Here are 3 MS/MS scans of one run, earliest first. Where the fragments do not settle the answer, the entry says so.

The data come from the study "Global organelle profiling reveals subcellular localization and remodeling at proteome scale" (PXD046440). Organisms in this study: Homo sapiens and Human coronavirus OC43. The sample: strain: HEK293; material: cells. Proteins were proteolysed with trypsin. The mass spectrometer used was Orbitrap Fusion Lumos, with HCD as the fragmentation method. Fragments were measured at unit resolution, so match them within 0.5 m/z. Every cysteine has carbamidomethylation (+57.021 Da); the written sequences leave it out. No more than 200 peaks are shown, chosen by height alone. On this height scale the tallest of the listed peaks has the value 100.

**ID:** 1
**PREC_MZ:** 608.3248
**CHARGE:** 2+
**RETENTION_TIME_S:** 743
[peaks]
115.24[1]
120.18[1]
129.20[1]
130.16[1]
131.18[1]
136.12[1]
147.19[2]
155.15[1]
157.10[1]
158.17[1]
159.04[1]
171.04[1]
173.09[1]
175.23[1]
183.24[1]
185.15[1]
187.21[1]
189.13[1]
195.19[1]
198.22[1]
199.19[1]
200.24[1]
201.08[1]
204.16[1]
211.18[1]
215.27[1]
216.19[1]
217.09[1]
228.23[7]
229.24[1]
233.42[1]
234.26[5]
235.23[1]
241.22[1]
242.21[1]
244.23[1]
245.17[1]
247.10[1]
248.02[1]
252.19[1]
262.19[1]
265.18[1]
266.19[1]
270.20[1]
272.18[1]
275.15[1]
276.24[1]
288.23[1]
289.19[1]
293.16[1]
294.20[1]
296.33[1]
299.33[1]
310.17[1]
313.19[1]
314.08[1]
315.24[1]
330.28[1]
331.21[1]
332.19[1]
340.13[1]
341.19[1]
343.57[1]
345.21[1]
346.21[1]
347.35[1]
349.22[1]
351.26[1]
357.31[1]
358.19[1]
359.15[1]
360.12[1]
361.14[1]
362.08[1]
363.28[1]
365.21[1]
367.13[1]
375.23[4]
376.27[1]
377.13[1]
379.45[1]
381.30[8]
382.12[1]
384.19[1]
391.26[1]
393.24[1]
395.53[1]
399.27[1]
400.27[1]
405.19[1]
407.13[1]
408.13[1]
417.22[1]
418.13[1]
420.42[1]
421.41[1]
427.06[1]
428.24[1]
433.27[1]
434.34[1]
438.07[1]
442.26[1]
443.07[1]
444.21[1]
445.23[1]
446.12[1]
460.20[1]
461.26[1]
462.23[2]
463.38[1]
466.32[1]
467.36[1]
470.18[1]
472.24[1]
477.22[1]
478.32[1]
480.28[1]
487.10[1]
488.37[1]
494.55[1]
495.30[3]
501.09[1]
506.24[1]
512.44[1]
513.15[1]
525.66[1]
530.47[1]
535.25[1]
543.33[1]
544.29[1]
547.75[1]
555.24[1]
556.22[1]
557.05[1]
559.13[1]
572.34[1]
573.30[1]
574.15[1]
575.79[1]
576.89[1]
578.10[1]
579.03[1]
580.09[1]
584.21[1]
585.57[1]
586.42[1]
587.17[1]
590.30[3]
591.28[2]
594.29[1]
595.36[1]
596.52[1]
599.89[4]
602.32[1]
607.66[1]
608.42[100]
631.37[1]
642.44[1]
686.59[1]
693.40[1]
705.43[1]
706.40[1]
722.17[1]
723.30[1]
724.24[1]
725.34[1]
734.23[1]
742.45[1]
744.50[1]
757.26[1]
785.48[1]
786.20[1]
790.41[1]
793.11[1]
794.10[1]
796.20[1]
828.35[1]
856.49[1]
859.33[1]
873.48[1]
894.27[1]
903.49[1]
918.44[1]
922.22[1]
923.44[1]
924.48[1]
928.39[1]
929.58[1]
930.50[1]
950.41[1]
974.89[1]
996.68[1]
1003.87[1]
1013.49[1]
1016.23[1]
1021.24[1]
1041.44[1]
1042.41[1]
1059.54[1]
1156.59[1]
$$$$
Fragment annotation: no ion series assigned
Candidate peptides: no confident match

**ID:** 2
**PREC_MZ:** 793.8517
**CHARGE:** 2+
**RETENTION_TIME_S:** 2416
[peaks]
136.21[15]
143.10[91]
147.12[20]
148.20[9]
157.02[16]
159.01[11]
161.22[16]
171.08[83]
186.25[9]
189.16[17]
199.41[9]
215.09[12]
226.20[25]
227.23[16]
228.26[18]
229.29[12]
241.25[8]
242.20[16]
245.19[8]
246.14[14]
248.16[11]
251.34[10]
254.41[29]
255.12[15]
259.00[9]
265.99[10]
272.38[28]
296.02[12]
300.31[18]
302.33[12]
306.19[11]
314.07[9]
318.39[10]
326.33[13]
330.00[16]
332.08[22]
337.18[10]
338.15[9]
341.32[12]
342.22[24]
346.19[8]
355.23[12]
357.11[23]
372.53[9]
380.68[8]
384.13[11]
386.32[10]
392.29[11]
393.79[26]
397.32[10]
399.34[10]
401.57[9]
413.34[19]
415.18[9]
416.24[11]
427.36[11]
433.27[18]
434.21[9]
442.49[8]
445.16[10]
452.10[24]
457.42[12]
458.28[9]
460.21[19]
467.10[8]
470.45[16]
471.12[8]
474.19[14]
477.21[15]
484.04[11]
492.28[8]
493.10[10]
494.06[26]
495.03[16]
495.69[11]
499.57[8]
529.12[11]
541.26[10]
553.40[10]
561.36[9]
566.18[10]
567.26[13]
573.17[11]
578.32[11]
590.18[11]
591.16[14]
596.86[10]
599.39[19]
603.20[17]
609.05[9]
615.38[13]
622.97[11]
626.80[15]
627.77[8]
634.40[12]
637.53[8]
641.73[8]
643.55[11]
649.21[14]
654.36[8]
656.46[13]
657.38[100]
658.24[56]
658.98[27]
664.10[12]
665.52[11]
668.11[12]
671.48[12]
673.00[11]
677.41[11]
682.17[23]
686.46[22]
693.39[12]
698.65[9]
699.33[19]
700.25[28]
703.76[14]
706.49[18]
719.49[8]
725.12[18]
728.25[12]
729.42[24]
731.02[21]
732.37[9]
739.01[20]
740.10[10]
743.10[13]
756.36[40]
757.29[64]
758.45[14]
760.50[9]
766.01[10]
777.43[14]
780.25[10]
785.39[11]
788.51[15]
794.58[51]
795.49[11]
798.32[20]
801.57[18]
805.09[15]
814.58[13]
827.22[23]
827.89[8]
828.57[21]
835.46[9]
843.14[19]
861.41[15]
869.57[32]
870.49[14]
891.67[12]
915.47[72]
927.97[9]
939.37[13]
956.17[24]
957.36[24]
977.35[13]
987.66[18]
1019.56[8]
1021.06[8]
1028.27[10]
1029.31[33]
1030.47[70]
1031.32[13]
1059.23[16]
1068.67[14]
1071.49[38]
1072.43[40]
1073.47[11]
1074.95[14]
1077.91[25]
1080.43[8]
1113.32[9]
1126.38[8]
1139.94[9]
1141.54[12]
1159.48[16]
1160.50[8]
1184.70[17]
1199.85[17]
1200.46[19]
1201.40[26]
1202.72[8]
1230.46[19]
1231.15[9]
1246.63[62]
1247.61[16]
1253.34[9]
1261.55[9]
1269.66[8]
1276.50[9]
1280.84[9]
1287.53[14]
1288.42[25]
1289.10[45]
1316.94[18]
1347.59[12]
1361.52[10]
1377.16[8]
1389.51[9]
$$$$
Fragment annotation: no ion series assigned
Candidate peptides: no peptide assigned

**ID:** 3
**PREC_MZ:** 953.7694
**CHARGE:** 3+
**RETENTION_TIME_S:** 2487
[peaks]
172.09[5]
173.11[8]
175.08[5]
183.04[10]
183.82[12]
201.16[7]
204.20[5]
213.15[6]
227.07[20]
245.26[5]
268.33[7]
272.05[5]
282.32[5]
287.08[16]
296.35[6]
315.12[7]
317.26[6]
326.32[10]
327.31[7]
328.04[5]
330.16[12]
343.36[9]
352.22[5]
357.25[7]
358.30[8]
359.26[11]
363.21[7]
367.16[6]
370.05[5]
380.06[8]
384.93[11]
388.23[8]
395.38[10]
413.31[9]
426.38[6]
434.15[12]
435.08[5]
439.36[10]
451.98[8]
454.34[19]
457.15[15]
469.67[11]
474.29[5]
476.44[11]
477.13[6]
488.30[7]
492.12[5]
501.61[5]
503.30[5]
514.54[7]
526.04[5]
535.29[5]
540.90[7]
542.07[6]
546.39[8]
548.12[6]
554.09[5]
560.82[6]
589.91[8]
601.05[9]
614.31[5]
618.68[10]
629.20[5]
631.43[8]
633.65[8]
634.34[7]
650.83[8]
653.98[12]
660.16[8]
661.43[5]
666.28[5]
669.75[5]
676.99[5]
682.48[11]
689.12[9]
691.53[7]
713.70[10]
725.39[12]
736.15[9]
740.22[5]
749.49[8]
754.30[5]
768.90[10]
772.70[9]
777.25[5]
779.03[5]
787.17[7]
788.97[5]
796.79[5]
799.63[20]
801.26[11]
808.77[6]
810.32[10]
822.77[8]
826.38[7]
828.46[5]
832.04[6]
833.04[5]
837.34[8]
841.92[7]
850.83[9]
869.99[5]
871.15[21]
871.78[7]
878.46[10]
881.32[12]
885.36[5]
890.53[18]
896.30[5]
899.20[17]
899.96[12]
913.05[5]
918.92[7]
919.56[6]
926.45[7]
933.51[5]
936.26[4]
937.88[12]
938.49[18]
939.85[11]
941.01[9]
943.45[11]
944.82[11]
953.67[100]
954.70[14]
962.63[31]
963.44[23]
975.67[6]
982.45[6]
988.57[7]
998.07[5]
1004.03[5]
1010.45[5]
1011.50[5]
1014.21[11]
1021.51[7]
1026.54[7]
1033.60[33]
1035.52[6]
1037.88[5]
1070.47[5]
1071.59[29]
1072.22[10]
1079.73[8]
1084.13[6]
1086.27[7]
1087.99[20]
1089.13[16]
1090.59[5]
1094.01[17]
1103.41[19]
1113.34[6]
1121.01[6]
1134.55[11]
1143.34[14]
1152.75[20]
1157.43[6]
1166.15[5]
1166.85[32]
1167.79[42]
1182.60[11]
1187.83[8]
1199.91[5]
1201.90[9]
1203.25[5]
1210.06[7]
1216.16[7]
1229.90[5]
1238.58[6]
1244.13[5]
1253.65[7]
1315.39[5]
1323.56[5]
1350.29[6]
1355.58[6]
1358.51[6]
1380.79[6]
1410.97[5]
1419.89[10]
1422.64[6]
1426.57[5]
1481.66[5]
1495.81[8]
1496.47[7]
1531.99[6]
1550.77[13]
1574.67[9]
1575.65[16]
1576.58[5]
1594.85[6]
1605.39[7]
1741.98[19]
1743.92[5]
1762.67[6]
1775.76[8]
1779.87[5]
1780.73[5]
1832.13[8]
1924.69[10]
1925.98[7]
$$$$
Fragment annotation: no ion series assigned
Candidate peptides: none found